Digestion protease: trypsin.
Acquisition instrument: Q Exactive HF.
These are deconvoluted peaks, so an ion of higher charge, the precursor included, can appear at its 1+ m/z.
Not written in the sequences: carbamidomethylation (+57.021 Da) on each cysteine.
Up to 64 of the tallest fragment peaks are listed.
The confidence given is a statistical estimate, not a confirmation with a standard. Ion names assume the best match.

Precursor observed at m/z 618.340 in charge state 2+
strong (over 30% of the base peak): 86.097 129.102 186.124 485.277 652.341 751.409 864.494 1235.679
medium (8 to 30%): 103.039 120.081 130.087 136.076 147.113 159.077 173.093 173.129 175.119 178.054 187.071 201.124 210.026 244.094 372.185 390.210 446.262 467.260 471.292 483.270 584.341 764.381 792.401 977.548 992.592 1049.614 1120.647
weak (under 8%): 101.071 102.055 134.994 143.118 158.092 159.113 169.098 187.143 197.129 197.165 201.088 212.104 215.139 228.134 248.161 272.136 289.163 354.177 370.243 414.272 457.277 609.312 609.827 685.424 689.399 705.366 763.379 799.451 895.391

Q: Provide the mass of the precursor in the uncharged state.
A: (m/z − 1.00728) × 2 = 1234.665 Da.

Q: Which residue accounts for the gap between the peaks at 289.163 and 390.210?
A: Here the gap is 101.047, a match for threonine (T) with its residue mass of 101.048.

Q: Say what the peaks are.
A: 86.097 Imm-L/I, 136.076 Imm-Y, 158.092 y1-NH3, 159.077 a2, 173.129 VT-CO internal, 175.119 y1, 186.124 GK internal, 187.071 b2, 201.124 VT internal, 244.094 b3, 272.136 y3-NH3, 289.163 y3, 354.177 b4-H2O, 370.243 AGKL internal, 372.185 b4, 390.210 y4, 457.277 a5, 467.260 b5-H2O, 485.277 b5, 584.341 b6, 609.827 prec-NH3(2+), 652.341 y6, 751.409 y7, 864.494 y8, 992.592 y9, 1049.614 y10, 1120.647 y11, 1235.679 prec

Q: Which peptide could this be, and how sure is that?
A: DAGKLVYVTGGR - 0.99

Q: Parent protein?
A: Small ribosomal subunit protein eS4B (RPS4B, P0CX36, Saccharomyces cerevisiae), residues 176 to 187.

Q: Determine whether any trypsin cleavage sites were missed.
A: The sequence shows 1: after K4.

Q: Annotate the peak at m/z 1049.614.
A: Ion: y10. m/z: 1049.614. Corresponds to the last 10 residues (GKLVYVTGGR), charge 1+.